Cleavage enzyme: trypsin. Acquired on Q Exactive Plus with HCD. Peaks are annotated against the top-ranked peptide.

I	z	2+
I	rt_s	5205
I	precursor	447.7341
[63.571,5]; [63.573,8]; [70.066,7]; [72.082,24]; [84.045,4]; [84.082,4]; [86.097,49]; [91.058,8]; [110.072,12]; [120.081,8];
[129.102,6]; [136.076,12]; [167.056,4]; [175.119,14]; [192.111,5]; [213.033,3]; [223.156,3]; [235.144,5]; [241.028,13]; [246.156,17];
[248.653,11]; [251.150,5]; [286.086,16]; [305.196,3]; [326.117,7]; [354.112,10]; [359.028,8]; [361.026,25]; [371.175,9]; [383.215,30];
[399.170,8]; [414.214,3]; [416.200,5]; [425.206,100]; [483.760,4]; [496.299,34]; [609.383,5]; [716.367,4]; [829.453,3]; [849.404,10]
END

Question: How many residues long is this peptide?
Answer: 7 amino acid residues.

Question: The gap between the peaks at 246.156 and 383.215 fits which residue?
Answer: A residue mass of 137.059, that of histidine (H), matches the observed gap of 137.059.

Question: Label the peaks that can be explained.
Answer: 175.119 y1, 246.156 y2, 383.215 y3, 496.299 y4, 248.653 y4++, 609.383 y5, 305.196 y5++, 286.086 b2, 399.170 b3, 371.175 a3, 223.156 internal IH-CO, 251.150 internal IH, 86.097 immonium L/I, 110.072 immonium H

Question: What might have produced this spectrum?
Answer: C[Nethylmaleimide]GIIHAR (99%)

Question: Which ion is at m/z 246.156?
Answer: You are looking at y2 at m/z 246.156, which corresponds to the last 2 residues (AR), charge 1+.